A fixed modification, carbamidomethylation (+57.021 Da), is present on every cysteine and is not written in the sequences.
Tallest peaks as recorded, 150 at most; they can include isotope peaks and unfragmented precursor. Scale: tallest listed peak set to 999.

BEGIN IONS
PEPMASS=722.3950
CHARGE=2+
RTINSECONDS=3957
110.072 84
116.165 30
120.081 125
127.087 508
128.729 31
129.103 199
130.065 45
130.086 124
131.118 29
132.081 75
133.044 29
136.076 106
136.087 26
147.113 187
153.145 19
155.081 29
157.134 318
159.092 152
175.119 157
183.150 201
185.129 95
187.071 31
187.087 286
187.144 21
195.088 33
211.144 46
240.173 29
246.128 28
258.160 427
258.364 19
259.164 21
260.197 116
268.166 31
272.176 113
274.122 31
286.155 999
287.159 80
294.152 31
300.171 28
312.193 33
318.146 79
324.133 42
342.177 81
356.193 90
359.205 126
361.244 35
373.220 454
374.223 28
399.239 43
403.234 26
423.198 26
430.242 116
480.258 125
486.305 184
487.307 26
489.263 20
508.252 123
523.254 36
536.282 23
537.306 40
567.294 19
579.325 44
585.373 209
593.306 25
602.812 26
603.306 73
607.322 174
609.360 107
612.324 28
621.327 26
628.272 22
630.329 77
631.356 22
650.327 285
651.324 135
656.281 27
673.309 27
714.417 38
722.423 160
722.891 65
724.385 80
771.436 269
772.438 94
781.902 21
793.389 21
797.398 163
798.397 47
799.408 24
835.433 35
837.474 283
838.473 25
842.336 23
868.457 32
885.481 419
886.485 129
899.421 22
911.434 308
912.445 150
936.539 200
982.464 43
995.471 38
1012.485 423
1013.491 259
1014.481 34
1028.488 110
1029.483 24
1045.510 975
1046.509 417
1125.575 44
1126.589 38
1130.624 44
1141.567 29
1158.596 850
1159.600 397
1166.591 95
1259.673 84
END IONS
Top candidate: AIEGHVLDTFTLK
Estimated confidence: 99%
Next best: nothing close
PTMs: none
Chemical formula: C66H106N16O20
Monoisotopic mass: 1442.7769 Da
Mass error: -1.0 ppm
Matched intensity: 20%
Cleavages seen: 10 of 12
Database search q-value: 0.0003
Source protein: Phosphatidylethanolamine-binding regulatory protein (CD630_31670, Q181V7)
Location: 148-160
Precursor neutral mass: 1442.775 Da
Ion assignments: 110.072 -> H immonium; 120.081 -> F immonium; 129.103 -> y1-H2O; 130.086 -> y1-NH3; 147.113 -> y1; 157.134 -> a2; 185.129 -> b2; 260.197 -> y2; 361.244 -> y3; 480.258 -> a5; 508.252 -> b5; 537.306 -> y9^2+; 579.325 -> a6; 607.322 -> b6; 609.360 -> y5; 621.327 -> y11-H2O^2+; 630.329 -> y11^2+; 724.385 -> y6; 835.433 -> b8; 837.474 -> y7; 838.473 -> y7 13C; 936.539 -> y8; 1130.624 -> y10; 1166.591 -> b11-H2O; 1259.673 -> y11
Apparently also in the isolation window: VWICNGEVLPTR (2+), giving 175.119 -> y1; 286.155 -> b2; 373.220 -> y3; 399.239 -> b3; 486.305 -> y4; 585.373 -> y5; 673.309 -> b5; 714.417 -> y6; 771.436 -> y7; 885.481 -> y8; 1045.510 -> y9; 1158.596 -> y10

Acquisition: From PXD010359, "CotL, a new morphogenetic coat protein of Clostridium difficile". The sample was obtained from Clostridioides difficile 630. Digestion: trypsin. The mass spectrometer used was Q Exactive HF, with HCD as the fragmentation method.